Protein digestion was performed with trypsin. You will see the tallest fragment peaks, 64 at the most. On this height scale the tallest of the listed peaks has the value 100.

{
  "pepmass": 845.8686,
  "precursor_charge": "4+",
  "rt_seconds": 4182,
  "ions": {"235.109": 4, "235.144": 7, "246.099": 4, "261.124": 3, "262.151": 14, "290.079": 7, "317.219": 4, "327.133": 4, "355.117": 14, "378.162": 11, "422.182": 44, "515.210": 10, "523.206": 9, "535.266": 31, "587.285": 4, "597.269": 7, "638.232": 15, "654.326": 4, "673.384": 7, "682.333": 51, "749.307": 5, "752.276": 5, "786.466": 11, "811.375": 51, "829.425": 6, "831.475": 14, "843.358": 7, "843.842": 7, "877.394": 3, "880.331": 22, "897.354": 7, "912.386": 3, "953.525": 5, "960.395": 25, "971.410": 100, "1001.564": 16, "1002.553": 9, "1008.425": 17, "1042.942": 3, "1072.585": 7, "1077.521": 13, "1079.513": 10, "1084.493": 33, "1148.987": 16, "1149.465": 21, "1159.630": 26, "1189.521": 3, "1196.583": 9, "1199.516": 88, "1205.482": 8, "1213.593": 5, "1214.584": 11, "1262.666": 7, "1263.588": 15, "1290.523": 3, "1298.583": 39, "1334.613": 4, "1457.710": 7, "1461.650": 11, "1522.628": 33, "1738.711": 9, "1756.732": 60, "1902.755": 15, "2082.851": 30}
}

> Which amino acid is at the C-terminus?
Residue: arginine (R).

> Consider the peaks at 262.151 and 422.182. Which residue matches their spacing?
Gap of 160.031 observed, consistent with residue mass 160.031 for cysteine (C) with carbamidomethylation.

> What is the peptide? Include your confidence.
1. HGC[Carbamidomethyl]PADNQKPTNSDYAYYVDLC[Carbamidomethyl]EFIC[Carbamidomethyl]SR (prob. 0.99)

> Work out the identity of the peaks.
235.109 is int YA, 262.151 is y2, 290.079 is int C[Carbamidomethyl]E, 327.133 is int YY, 355.117 is b3, 378.162 is int YVD, 422.182 is y3, 515.210 is int PTNSD, 523.206 is b5, 535.266 is y4, 638.232 is b6, 682.333 is y5, 752.276 is b7, 811.375 is y6, 843.358 is b15++, 880.331 is b8, 960.395 is b17++, 971.410 is y7, 1008.425 is b9, 1084.493 is y8, 1148.987 is b20++, 1189.521 is b11-NH3, 1199.516 is y9, 1298.583 is y10, 1461.650 is y11, 1522.628 is b14, 1738.711 is b16-H2O, 1756.732 is b16, 1902.755 is b17-NH3, 2082.851 is b18

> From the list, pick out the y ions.
y2, y3, y4, y5, y6, y7, y8, y9, y10 and y11.

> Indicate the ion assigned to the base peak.
m/z 971.410 = y7; the last 7 residues (CEFICSR), charge 1+.

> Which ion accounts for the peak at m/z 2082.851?
That peak, m/z 2082.851, is b18: the first 18 residues (HGCPADNQKPTNSDYAYY), charge 1+.

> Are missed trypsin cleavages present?
There are none.